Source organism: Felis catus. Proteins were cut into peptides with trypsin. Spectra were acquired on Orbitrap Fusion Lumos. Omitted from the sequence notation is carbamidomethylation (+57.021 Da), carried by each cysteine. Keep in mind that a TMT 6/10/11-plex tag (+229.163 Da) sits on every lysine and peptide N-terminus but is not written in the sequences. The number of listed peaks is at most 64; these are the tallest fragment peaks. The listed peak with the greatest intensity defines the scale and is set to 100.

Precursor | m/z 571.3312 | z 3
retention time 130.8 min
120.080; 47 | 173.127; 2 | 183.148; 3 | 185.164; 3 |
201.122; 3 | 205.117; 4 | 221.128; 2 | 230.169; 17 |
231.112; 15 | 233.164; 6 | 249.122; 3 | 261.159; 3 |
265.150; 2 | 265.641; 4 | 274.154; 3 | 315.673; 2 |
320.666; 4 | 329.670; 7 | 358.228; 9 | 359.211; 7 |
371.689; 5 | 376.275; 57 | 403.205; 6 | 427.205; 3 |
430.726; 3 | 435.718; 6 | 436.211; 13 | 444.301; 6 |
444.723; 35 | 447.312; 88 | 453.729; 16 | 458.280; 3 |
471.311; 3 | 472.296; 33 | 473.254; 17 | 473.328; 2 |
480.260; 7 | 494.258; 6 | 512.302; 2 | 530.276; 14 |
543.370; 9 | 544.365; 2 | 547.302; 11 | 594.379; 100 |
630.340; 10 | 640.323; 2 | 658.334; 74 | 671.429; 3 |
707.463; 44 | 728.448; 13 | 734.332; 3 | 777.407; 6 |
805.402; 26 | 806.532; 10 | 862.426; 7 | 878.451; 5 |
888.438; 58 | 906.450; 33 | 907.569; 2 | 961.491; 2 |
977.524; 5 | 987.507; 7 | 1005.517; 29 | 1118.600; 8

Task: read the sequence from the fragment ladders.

In neutral form, the 3+ precursor at m/z 571.3312 has a mass of 1710.972 Da.

Start at 19.018 (water plus a proton) and follow the y series from the C-terminus:
y1 376.275: +357.257 = K(+229.16)
y2 447.312: +71.037 = A
y3 594.379: +147.067 = F
y4 707.463: +113.084 = L/I
y5 806.532: +99.069 = V
Difference between MH+ and the last y ion: 905.45 = an unresolved gap

Here is the b series, read from the N-terminus and starting from a proton (1.007):
b1 358.228: +357.221 = Q with the terminal +229.16
b2 473.254: +115.026 = D
b3 530.276: +57.022 = G
b4 658.334: +128.058 = Q
b5 805.402: +147.068 = F
b6 906.450: +101.048 = T
b7 1005.517: +99.067 = V
b8 1118.600: +113.083 = L/I
Whole peptide (MH+, less water) minus the last b ion: 575.37 = an unresolved gap

The matching peptide is QDGQFTVLFAK; 1710.971 Da is its calculated mass. The steps do not tell L from I, so the letters chosen there are not shown by the ladders.

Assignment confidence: 99%
Marked peaks: imm. F 120.080, int(TV-CO) 173.127, int(TV) 201.122, int(FT-CO) 221.128, cleaved tag 230.169, int(FT-H2O) 231.112, int(LF-CO) 233.164, int(FT) 249.122, int(LF) 261.159, b1 358.228, y1 376.275, y2 447.312, b2 473.254, b3 530.276, y3 594.379, a4 630.340, b4-H2O 640.323, b4 658.334, y4 707.463, a5 777.407, b5 805.402, y5 806.532, a6 878.451, b6-H2O 888.438, b6 906.450, a7 977.524, b7-H2O 987.507, b7 1005.517, b8 1118.600